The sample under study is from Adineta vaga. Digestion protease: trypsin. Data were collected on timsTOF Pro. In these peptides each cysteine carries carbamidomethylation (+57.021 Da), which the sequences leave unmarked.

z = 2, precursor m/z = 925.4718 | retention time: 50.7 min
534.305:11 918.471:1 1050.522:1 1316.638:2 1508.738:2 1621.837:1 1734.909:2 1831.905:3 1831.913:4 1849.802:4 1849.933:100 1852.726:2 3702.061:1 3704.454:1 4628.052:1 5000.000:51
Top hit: DLINTDKNSLSDPYVR, high
Monoisotopic mass: 1848.9218 Da
Measured neutral mass: 1848.929 Da
Stretches of unproven order: N4-K7, N8-D12, P13-R16
Peak annotations:
y4 534.305
y8-H2O 918.471
y9 1050.522
b12 1316.638
y13 1508.738
y14 1621.837
y15 1734.909
precursor 1849.933